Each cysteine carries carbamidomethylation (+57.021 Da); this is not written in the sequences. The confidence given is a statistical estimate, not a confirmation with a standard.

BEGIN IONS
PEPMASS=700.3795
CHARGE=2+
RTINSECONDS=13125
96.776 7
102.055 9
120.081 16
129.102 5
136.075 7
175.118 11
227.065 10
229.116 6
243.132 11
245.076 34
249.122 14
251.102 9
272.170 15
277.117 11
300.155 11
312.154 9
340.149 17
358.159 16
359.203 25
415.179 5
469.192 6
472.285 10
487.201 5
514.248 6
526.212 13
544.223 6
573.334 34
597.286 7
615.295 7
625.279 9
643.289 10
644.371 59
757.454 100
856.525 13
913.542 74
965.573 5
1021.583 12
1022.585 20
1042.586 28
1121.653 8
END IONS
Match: EDLEGVLATLSPR (probable)
Modifications: none | Explained intensity: 80% | Cleavages seen: 11 of 12 | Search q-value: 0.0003 | Precursor neutral mass: 1398.744 Da | Order not fixed by the main ion series: E1-D2
Labelled peaks:
102.055  a1
175.118  y1
227.065  b2-H2O
229.116  DL internal
243.132  LE internal
245.076  b2
272.170  y2
300.155  LEG internal
340.149  b3-H2O
358.159  b3
359.203  y3
415.179  DLEG internal
469.192  b4-H2O
472.285  y4
487.201  b4
526.212  b5-H2O
544.223  b5
573.334  y5
615.295  a6
625.279  b6-H2O
643.289  b6
644.371  y6
757.454  y7
856.525  y8
913.542  y9
1042.586  y10

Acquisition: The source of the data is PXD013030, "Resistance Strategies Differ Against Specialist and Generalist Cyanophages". The protease here was trypsin. Note that the data were acquired on Q Exactive with HCD fragmentation.